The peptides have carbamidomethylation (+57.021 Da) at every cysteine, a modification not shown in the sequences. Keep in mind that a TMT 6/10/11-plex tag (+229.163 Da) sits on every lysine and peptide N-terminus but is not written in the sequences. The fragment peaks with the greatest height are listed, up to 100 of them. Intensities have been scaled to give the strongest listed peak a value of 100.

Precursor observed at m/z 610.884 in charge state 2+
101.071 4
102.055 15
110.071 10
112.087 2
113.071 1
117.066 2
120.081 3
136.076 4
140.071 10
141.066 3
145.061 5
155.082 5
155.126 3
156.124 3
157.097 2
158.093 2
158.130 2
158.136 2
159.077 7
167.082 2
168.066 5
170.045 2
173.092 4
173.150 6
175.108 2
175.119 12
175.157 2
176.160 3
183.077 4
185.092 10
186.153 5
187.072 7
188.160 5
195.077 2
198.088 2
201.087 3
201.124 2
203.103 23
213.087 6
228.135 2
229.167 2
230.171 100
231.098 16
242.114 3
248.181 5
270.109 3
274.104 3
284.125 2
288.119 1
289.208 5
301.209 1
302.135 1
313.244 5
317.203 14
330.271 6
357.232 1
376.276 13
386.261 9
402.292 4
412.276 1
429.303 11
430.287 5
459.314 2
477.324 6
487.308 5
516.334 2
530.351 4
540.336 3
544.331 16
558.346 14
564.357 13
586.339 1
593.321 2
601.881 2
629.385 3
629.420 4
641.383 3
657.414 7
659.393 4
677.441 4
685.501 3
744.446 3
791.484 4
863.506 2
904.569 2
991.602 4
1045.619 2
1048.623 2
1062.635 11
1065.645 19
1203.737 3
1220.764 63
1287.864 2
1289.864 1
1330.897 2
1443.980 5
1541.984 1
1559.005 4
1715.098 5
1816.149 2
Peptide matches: {"SLNISTK": 0.99}
Formula: C48[13C]8H99N11[15N]2O16
Monoisotopic mass: 1219.7542 Da
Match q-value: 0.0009
Observed mass: 1219.753 Da
Fragment ions: 230.171 (intact tag) | 289.208 (a1) | 317.203 (b1) | 376.276 (y1) | 402.292 (a2) | 412.276 (b2-H2O) | 430.287 (b2) | 459.314 (y2-H2O) | 477.324 (y2) | 516.334 (a3) | 544.331 (b3) | 564.357 (y3) | 601.881 (parent-H2O++) | 629.420 (a4) | 657.414 (b4) | 677.441 (y4) | 744.446 (b5) | 791.484 (y5) | 904.569 (y6) | 1220.764 (parent)

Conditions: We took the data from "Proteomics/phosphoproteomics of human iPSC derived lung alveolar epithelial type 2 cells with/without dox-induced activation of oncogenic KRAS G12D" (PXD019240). Biological source: Homo sapiens. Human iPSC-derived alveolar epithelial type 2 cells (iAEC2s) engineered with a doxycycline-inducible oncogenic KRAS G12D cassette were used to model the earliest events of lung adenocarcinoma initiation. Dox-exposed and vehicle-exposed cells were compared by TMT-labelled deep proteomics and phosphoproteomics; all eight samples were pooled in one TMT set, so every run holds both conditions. Sample conditions: strain: iPSC line with NKX2-1 GFP and SFTPC tdTomato reporters; material: iPSC-derived alveolar epithelial type 2 cells; genotype: doxycycline-inducible KRAS G12D in AAVS1; extract: whole proteome; tmt mix: doxycycline vs vehicle. Digestion protease: trypsin. Which instrument? Q Exactive HF-X. Processing: isotope clusters collapsed and converted to charge 1; other peaks left as measured.